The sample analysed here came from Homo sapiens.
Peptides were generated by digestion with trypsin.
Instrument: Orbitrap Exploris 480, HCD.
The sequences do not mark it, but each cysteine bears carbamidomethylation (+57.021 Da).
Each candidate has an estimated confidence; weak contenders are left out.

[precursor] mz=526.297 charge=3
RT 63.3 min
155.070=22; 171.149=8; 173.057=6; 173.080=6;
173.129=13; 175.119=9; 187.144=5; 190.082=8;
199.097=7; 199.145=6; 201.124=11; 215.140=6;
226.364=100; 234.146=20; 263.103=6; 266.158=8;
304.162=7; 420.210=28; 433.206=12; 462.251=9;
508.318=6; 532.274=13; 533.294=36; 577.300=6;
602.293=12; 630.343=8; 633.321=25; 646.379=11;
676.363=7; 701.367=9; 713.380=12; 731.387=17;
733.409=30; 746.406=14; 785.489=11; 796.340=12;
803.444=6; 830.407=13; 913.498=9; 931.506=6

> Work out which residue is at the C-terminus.
Lysine, K.

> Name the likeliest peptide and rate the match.
KFWPATLSILGESK (secure)

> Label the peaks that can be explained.
y2 234.146, y4 420.210, b3 462.251, y5 533.294, b5 630.343, y6 646.379, b6-H2O 713.380, b6 731.387, y7 733.409, b8-H2O 913.498, b8 931.506
Probable second peptide in the scan: KVAGMDVELTVEER, 3+, precursor 525.94. Ions: y1 175.119, y2 304.162, y3 433.206, y4 532.274, y5 633.321, b7 701.367, y6 746.406, b8 830.407